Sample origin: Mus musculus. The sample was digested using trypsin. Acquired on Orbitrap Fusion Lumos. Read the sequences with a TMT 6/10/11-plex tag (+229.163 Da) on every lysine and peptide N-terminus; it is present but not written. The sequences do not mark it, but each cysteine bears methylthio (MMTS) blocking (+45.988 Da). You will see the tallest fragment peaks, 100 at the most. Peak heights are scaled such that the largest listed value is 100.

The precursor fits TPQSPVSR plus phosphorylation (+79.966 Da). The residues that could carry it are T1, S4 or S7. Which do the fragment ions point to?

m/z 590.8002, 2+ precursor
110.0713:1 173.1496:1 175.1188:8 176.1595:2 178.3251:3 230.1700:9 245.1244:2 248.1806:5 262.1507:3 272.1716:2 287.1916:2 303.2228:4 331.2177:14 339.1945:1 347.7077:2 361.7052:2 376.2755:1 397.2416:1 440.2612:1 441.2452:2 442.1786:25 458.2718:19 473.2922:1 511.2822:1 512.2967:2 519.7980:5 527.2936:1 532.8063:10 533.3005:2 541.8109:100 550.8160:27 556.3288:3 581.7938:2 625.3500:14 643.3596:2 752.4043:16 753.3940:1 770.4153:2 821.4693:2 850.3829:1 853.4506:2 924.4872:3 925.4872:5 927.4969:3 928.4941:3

The fragment evidence, b(1)+ at 331.2177, b(3)+ at 556.3288 and y(7)+ at 850.3829, agrees with S4 but not with T1. Evidence: y(2)+ at 262.1507 and y(4)+ at 458.2718. Fits S4. Does not fit S7. Answer: S4 (TPQS(ph)PVSR).

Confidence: confident
Peak labels: 175.1188 [y(1)+] | 230.1700 [tag ion] | 245.1244 [y(2)-NH3+] | 262.1507 [y(2)+] | 303.2228 [a(1)+] | 331.2177 [b(1)+] | 440.2612 [y(4)-H2O+] | 441.2452 [y(4)-NH3+] | 458.2718 [y(4)+] | 527.2936 [y(5)-H3PO4+] | 541.8109 [precursor-H3PO4++] | 556.3288 [b(3)+] | 581.7938 [precursor-H2O++] | 625.3500 [b(4)-H3PO4+] | 752.4043 [y(7)-H3PO4+] | 821.4693 [b(6)-H3PO4+] | 850.3829 [y(7)+]